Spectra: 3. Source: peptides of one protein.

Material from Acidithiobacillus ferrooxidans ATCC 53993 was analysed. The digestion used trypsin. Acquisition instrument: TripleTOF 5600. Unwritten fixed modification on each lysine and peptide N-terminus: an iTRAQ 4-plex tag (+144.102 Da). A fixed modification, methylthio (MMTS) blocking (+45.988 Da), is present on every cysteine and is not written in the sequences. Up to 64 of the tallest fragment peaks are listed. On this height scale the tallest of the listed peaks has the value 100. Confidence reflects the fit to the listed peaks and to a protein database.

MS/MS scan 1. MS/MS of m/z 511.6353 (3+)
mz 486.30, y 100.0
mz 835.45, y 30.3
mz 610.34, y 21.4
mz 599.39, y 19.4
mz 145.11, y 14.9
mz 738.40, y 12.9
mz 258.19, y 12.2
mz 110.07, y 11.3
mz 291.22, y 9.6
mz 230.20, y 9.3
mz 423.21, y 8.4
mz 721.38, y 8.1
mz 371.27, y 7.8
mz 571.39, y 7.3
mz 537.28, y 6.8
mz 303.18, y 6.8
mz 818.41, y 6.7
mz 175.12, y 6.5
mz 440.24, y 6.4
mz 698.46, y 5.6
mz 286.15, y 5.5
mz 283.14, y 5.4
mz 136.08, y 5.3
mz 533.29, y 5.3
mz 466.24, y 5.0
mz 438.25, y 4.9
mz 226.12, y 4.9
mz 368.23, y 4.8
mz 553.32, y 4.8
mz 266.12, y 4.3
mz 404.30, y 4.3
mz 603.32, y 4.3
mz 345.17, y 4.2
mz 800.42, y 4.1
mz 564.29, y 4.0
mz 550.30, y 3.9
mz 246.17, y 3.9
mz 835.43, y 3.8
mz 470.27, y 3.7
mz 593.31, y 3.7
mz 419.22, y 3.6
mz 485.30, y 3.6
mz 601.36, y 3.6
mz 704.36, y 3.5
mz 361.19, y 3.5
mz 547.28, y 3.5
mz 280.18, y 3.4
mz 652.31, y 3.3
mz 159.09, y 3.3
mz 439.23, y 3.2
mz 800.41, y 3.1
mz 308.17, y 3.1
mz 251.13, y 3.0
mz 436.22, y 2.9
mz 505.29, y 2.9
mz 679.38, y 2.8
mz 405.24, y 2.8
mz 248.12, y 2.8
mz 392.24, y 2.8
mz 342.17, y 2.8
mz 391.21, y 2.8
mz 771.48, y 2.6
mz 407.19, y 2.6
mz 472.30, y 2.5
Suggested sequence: ILDIVPQGLHQR
Match probability: 99%
Fragment assignments: 175.12: y(1), 303.18: y(2), 440.24: y(3), 553.32: y(4), 610.34: y(5), 738.40: y(6), 835.45: y(7), 258.19: b(1), 371.27: b(2), 486.30: b(3), 599.39: b(4), 698.46: b(5), 286.15: y(2)-NH3, 423.21: y(3)-NH3, 593.31: y(5)-NH3, 721.38: y(6)-NH3, 361.19: y(6)-NH3++, 818.41: y(7)-NH3, 230.20: a(1), 571.39: a(4), 226.12: int(PQ), 283.14: int(PQG), 110.07: H immonium, 145.11: whole tag

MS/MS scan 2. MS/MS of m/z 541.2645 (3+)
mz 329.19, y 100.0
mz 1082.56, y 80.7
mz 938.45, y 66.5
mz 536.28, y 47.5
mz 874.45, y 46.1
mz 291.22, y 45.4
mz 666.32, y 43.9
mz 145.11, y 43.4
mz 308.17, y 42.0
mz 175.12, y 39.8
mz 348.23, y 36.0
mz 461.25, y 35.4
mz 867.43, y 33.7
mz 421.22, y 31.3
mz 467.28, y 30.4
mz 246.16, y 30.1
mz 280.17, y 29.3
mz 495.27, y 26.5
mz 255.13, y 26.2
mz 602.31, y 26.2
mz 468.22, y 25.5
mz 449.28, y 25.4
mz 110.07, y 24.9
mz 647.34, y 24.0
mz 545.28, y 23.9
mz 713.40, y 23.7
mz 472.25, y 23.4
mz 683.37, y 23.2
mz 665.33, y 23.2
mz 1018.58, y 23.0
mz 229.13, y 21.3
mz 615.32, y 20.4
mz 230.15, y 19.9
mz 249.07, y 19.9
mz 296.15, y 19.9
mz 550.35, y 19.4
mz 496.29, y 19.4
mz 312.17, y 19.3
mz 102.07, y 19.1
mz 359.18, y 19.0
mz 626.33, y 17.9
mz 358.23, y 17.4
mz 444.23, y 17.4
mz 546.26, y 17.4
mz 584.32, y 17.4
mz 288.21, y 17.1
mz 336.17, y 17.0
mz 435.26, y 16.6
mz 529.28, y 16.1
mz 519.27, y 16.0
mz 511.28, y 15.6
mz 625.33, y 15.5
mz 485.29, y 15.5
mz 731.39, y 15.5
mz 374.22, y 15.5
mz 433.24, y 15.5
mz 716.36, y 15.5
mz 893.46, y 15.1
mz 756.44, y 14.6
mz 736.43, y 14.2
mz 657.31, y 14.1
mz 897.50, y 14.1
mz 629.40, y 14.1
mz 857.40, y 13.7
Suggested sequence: YIDELNQGTDGPR
Match probability: 99%
Fragment assignments: 175.12: y(1), 329.19: y(3), 308.17: b(1), 536.28: b(3), 665.33: b(4), 874.45: b(6)-H2O, 145.11: whole tag

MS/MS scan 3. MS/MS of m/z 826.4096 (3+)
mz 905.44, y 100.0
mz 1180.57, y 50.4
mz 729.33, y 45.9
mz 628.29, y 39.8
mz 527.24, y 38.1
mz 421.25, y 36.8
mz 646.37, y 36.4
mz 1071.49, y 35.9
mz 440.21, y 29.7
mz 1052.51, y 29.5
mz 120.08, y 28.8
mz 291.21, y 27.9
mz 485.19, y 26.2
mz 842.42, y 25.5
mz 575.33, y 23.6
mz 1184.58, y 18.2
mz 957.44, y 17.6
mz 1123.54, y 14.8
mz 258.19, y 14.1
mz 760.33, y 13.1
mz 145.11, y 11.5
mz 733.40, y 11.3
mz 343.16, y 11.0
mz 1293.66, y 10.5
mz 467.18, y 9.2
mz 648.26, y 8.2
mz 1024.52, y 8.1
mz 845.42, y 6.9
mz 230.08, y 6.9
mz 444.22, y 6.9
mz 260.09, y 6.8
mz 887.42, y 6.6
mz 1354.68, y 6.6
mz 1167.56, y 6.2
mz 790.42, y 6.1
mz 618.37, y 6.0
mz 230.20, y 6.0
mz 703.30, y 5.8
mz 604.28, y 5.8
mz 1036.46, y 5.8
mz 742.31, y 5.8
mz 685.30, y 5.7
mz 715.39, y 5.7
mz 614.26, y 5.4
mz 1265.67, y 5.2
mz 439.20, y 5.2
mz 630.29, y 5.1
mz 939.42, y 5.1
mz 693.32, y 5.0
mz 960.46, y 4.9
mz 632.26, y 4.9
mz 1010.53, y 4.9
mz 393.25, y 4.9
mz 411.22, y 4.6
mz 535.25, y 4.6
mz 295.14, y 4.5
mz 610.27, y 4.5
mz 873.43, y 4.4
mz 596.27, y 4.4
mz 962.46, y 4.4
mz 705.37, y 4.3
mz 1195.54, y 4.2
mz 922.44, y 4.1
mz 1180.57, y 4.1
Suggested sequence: LYPGASGDFAGLLNDLTTSCK
Match probability: 99%
Fragment assignments: 291.21: y(1), 440.21: y(2), 527.24: y(3), 628.29: y(4), 729.33: y(5), 842.42: y(6), 957.44: y(7), 1071.49: y(8), 1184.58: y(9), 1354.68: y(11), 258.19: b(1), 421.25: b(2), 575.33: b(4), 646.37: b(5), 733.40: b(6), 790.42: b(7), 905.44: b(8), 1052.51: b(9), 1123.54: b(10), 1180.57: b(11), 1293.66: b(12), 610.27: y(4)-H2O, 1167.56: y(9)-NH3, 715.39: b(6)-H2O, 887.42: b(8)-H2O, 230.20: a(1), 618.37: a(5), 1024.52: a(9), 1265.67: a(12), 230.08: int(ND), 343.16: int(LND), 120.08: F immonium, 145.11: whole tag

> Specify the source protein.
Fructose-1,6-bisphosphatase class 1 (fbp, B5ELA6).

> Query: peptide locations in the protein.
LYPGASGDFAGLLNDLTTSCK (17-37), YIDELNQGTDGPR (223-235), ILDIVPQGLHQR (303-314).

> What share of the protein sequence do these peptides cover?
14% coverage, from 46 of 339 residues.